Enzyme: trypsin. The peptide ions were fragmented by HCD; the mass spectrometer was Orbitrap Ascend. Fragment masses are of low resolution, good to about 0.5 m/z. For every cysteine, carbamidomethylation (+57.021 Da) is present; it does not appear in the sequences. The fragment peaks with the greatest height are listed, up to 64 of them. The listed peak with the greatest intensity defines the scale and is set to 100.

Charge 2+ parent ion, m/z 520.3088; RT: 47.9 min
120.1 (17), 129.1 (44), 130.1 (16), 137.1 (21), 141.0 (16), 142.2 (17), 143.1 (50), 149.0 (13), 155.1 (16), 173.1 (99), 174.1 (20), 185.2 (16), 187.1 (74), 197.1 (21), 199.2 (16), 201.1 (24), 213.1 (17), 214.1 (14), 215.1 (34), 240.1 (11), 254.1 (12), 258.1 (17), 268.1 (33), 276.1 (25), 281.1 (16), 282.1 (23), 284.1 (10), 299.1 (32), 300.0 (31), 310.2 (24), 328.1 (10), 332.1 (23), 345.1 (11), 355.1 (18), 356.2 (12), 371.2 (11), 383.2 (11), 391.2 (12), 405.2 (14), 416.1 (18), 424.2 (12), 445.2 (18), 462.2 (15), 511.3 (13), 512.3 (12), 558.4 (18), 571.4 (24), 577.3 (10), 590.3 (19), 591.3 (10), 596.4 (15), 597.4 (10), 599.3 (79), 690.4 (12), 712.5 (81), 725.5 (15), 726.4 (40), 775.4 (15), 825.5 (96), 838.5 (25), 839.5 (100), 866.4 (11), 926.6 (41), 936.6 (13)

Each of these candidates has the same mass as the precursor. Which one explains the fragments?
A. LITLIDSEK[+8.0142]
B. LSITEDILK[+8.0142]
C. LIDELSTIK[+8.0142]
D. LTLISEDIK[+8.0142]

Final answer: D, LTLISEDIK[+8.0142].

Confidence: very strong
Peak annotations: {"y1 +K[+8.0142]": 155.1, "y2 +I": 268.1, "y3 +D": 383.2, "y4 +E": 512.3, "y5 +S": 599.3, "y6 +I": 712.5, "y7 +L": 825.5, "y8 +T": 926.6, "b2 +LT": 215.1, "b3 +L": 328.1, "y1-H2O": 137.1, "b2-H2O": 197.1, "b3-H2O": 310.2, "a2": 187.1, "p-H2O^2": 511.3}